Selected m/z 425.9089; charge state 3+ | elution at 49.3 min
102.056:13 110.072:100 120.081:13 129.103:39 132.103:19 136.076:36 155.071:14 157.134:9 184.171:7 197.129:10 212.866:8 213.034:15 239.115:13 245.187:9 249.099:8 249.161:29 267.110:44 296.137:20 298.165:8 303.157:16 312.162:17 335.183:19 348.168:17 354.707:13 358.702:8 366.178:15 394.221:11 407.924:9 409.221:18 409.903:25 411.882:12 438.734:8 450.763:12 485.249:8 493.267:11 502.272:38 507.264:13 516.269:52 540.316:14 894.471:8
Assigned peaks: 102.056 imm(E), 110.072 imm(H), 132.103 y1, 239.115 a2, 245.187 y2, 249.099 b2-H2O, 267.110 b2, 296.137 internal GTH, 303.157 b5-H2O++, 312.162 b5++, 348.168 b3-H2O, 366.178 b3, 409.221 internal IGTH, 438.734 b8-H2O++, 507.264 b9-H2O++, 516.269 b9++, 540.316 y5, 894.471 b8
Hits:
  HEVKEIGTHIL, probability 99%
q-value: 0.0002
Protein match: Trafficking protein particle complex subunit 13 (TRAPPC13, A5PLN9)
Position in protein: 134-144
Taxon: Homo sapiens

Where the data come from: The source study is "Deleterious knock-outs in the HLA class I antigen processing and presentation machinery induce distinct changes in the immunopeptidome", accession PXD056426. Source organism: Homo sapiens. Experimental condition: strain: HAP1; material: cultured cells; extract: HLA class I immunopeptides (W6/32 immunoprecipitation). The spectra come from peptides that were not subjected to protease digestion. These are HCD spectra acquired on Q Exactive HF.